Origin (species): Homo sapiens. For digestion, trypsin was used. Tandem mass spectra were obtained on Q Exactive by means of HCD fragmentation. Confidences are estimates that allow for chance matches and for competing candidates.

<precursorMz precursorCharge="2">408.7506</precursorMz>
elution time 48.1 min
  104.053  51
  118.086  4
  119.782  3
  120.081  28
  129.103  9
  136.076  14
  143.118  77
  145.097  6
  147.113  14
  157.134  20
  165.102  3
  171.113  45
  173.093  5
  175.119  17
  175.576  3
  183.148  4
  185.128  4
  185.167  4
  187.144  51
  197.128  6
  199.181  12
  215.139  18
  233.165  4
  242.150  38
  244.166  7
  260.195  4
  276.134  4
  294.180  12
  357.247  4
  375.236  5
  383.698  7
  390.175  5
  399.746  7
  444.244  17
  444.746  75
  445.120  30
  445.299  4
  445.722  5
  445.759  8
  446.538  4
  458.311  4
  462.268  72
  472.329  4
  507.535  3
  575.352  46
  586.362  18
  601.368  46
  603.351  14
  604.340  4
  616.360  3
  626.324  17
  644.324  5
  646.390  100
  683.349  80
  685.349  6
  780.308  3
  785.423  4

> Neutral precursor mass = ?
Using (m/z − 1.00728) × 2, the mass is 815.487 Da.

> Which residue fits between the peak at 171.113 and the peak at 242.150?
The spacing comes out at 71.037. That corresponds to alanine (A), residue mass 71.037.

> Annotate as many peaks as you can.
mz,ion
175.119,y(1) +R
375.236,y(3) +SL
462.268,y(4) +S
575.352,y(5) +L
646.390,y(6) +A
171.113,b(2) +GL
242.150,b(3) +A
143.118,a(2)
399.746,p-H2O²⁺

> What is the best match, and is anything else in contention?
GLALSSLR - confident, 98%

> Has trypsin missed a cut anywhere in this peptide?
Missed cleavages: none.

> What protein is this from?
Monocyte differentiation antigen CD14 (CD14, P08571), residues 141 to 148.

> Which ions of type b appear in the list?
b2 and b3.